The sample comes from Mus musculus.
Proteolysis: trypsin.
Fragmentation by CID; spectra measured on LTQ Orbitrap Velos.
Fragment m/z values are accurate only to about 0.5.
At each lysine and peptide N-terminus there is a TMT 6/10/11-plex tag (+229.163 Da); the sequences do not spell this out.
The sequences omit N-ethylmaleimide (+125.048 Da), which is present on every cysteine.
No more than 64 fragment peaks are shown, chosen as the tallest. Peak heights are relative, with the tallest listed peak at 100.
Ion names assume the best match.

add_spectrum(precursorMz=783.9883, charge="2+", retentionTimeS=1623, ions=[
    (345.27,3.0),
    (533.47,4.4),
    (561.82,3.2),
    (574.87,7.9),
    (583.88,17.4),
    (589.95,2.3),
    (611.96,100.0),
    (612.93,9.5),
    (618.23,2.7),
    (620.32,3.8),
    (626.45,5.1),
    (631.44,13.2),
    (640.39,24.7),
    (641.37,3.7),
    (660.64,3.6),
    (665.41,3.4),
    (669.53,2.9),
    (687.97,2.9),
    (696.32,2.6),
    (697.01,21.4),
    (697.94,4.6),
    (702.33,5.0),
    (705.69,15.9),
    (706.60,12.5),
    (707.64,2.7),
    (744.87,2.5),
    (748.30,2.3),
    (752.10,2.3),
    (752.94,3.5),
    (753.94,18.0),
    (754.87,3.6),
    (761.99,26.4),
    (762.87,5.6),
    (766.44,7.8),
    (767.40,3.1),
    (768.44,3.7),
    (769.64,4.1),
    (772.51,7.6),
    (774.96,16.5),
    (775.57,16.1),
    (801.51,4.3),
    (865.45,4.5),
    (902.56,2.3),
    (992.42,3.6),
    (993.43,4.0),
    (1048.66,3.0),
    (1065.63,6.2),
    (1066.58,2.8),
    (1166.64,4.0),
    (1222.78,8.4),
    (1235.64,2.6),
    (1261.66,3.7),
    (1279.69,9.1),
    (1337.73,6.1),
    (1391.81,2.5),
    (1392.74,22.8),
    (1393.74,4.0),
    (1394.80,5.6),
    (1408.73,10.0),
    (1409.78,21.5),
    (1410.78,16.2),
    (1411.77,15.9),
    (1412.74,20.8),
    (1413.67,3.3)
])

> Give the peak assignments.
665.41 [y5] | 766.44 [y6 +T] | 865.45 [y7 +V] | 1222.78 [y8 +K] | 611.96 [y8^2+] | 345.27 [b1 +D] | 702.33 [b2 +K] | 801.51 [b3 +V] | 902.56 [b4 +T] | 1065.63 [b5 +Y] | 1166.64 [b6 +T] | 583.88 [b6^2+] | 1279.69 [b7 +L] | 640.39 [b7^2+] | 1392.74 [b8 +L] | 697.01 [b8^2+] | 1048.66 [b5-NH3] | 1261.66 [b7-H2O] | 774.96 [precursor-H2O^2+] | 767.40 [y6 isotope] | 1066.58 [b5 isotope] | 1393.74 [b8 isotope]

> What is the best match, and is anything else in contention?
DKVTYTLLR [near certain]

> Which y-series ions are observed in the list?
y5, y6, y7 and y8.

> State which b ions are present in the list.
b1, b2, b3, b4, b5, b6, b7 and b8.

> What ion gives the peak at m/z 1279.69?
That peak, m/z 1279.69, is b7: the first 7 residues (DKVTYTL), charge 1+.

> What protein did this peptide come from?
Electrogenic sodium bicarbonate cotransporter 1 (Slc4a4, O88343), residues 202 to 210.